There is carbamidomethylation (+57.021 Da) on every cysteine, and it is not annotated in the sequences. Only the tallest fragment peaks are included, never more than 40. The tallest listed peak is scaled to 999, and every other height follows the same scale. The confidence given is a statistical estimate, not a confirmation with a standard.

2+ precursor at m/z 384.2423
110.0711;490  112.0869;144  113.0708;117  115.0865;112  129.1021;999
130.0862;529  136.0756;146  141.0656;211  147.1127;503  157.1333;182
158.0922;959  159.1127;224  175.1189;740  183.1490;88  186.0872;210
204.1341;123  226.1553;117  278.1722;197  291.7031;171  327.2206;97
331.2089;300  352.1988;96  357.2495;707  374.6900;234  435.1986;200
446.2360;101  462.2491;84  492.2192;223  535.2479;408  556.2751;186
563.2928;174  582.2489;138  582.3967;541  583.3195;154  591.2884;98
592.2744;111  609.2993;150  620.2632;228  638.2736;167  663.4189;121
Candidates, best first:
1. NAPKPIK | 95%
Modifications: none; Elemental formula: C35H62N10O9; Theoretical neutral mass: 766.4701 Da; Cleavages seen: 4 of 6; Neutral mass: 766.470 Da; Peptide ends: one end was not made by the enzyme; Residues whose order the peaks leave open: P3-K4, P5-I6
Marked peaks: [(129.1021, "y1-H2O"), (130.0862, "y1-NH3"), (147.1127, "y1"), (158.0922, "a2"), (186.0872, "b2"), (291.7031, "y5(2+)"), (327.2206, "y6(2+)"), (357.2495, "y3"), (582.3967, "y5")]

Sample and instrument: The proteins underwent trypsin digestion. Instrument = Orbitrap Exploris 480; fragmentation = HCD.